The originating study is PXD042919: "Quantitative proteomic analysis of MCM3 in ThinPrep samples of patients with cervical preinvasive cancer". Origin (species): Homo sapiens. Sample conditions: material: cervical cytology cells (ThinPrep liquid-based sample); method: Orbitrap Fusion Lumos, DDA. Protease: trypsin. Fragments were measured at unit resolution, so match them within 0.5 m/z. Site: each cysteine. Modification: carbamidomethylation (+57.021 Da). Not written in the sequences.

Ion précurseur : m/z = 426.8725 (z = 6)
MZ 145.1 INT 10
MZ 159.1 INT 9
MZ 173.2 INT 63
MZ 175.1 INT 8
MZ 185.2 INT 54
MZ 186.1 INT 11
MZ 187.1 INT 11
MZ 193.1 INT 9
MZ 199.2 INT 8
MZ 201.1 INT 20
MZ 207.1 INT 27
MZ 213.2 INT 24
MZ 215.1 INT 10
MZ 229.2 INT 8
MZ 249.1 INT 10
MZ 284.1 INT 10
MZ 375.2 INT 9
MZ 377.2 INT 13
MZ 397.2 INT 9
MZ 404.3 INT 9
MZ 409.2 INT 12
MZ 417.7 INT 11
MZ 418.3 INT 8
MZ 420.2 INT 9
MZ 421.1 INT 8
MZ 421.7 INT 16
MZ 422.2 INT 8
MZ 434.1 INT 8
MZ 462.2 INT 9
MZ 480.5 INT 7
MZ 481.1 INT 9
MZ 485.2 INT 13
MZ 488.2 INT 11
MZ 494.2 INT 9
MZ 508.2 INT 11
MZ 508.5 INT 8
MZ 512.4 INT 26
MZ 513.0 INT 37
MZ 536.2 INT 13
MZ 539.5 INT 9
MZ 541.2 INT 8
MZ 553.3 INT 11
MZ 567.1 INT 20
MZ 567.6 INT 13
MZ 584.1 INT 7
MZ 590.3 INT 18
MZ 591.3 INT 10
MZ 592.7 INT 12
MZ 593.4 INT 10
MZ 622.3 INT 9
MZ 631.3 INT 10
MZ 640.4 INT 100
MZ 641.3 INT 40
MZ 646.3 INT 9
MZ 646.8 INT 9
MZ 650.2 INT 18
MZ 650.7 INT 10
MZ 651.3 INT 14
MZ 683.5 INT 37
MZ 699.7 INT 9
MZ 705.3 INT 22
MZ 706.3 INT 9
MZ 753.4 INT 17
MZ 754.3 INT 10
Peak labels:
145.1	b2
159.1	Imm-W
404.3	y3
434.1	y10^3
513.0	y12^3
590.3	y4
705.3	y5
706.3	y5 iso1
Assignment: GSFSIQHTYHVDINDHDWTRK (very high)
Chemical formula: C113H162N34O35
Mass error: -1.1 ppm
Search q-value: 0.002
Protein's organism: Homo sapiens
Order taken from the database: G1-S2, F3-Y9, H10-V11, D12-H16, T19-K21